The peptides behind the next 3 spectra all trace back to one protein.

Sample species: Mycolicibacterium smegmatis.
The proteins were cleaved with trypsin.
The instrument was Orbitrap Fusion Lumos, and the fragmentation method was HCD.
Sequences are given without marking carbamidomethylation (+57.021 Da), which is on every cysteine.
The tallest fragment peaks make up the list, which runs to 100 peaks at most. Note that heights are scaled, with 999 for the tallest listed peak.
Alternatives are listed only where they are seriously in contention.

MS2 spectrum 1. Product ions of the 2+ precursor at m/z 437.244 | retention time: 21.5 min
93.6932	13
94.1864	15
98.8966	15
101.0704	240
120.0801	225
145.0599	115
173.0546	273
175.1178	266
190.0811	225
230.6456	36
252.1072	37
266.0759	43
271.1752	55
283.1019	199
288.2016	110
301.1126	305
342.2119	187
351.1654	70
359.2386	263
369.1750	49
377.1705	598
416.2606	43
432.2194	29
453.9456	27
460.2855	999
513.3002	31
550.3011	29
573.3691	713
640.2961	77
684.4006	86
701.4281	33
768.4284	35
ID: DGQITAIR
Posterior probability: 0.99
Fragment assignments: 460.2855 -> y4, 573.3691 -> y5, 301.1126 -> b3, 173.0546 -> b2, 175.1178 -> y1, 359.2386 -> y3, 101.0704 -> immonium Q, 283.1019 -> b3-18, 342.2119 -> y3-17, 145.0599 -> a2, 288.2016 -> y2, 684.4006 -> y6-17, 271.1752 -> y2-17, 230.6456 -> y4^2+, 701.4281 -> y6

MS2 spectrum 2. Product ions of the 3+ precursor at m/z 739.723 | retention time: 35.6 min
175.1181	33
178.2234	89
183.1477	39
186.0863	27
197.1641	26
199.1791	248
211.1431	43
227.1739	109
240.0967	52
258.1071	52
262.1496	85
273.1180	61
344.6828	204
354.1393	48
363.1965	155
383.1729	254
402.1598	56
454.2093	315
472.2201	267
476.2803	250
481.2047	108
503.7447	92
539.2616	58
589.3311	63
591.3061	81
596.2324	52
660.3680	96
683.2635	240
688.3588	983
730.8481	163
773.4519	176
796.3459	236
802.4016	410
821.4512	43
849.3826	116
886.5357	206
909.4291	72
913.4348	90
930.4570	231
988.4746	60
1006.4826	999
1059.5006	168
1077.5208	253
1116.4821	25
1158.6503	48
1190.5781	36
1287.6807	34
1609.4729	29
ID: IIAKEFALSGQEQNPDLTSR
Posterior probability: 0.99
Fragment assignments: 688.3588 -> y6, 802.4016 -> y7, 476.2803 -> y4, 199.1791 -> a2, 930.4570 -> y8, 886.5357 -> b8, 344.6828 -> y6^2+, 773.4519 -> b7, 1059.5006 -> y9, 363.1965 -> y3, 227.1739 -> b2, 913.4348 -> y8-17, 262.1496 -> y2, 591.3061 -> y5, 273.1180 -> internal SGQ, 402.1598 -> internal SGQE, 240.0967 -> internal QE-18, 258.1071 -> internal QE, 1158.6503 -> b11, 1287.6807 -> b12, 175.1181 -> y1, 186.0863 -> internal GQ

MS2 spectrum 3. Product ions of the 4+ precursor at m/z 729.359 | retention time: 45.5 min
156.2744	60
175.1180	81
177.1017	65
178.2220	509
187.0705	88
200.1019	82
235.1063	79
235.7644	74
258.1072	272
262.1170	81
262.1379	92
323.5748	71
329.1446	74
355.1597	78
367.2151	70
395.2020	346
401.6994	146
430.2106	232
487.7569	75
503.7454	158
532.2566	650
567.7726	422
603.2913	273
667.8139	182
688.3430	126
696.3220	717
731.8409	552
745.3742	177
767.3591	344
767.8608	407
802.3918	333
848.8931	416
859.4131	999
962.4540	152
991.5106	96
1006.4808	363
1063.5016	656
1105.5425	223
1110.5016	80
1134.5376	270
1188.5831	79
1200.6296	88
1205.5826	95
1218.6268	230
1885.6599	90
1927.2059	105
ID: VLKEDGTTFGGLYAAGEAAGFGGGGVHGYR
Posterior probability: 0.99
Fragment assignments: 859.4131 -> y9, 696.3220 -> y15^2+, 1063.5016 -> y11, 532.2566 -> y4, 731.8409 -> y16^2+, 567.7726 -> y12^2+, 848.8931 -> y18^2+, 767.8608 -> y17^2+ M+1, 1006.4808 -> y10, 395.2020 -> y3, 767.3591 -> y17^2+, 802.3918 -> y8, 603.2913 -> y13^2+, 258.1072 -> internal AGE, 1134.5376 -> y12, 430.2106 -> y9^2+, 1218.6268 -> b12, 1105.5425 -> b11, 667.8139 -> y14^2+, 745.3742 -> y7, 503.7454 -> y10^2+, 962.4540 -> y21^2+, 401.6994 -> y8^2+, 688.3430 -> y6, 991.5106 -> b9, 1205.5826 -> y13, 187.0705 -> internal GE, 1200.6296 -> b12-18, 200.1019 -> internal AAG, 175.1180 -> y1, 262.1170 -> internal FGG, 235.1063 -> internal YA, 329.1446 -> internal AAGE

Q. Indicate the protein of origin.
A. KsdD-like steroid dehydrogenase MSMEG_5835 (MSMEG_5835, A0R4H4).

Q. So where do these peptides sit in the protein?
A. IIAKEFALSGQEQNPDLTSR (343-362), DGQITAIR (434-441), VLKEDGTTFGGLYAAGEAAGFGGGGVHGYR (492-521).

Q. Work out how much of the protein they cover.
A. covered=58; length=547 residues; coverage=11%